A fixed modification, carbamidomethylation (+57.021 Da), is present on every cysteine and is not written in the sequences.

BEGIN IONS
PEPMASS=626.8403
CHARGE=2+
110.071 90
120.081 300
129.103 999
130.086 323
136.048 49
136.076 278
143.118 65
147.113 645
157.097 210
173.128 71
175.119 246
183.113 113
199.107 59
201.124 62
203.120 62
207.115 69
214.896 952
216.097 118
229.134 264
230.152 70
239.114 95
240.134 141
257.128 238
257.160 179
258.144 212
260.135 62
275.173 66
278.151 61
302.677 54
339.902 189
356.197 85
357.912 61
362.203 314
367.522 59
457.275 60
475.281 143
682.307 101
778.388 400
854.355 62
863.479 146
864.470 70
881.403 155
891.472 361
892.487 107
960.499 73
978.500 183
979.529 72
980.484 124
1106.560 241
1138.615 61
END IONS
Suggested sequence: TMREFLLSQK
Probability: 0.99
Lower-ranked matches: none in contention
Modified residues: none | Molecular formula: C55H93N15O16S | Theoretical neutral mass: 1251.6645 Da | Intensity explained: 51% | Species: Brachypodium distachyon | Precursor neutral mass: 1251.666 Da
Marked peaks:
y(1)-H2O: 129.103
y(1): 147.113
b(6): 778.388
b(7): 891.472
y(1)-NH3: 130.086
y(3): 362.203
immonium F: 120.081
b(9): 1106.560
y(2)-NH3: 258.144
b(8): 978.500
y(2)-H2O: 257.160
a(7): 863.479
y(4): 475.281
b(8)-H2O: 960.499
y(7): 864.470
y(2): 275.173
y(4)-H2O: 457.275

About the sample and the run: Sample species: Brachypodium distachyon. Sample details: material: leaf; health: healthy; extract: co-immunoprecipitation eluate, in-gel trypsin digest. The digesting enzyme was trypsin. Instrument = Q Exactive HF. Charge deconvolution was applied to those fragments whose charge was readable.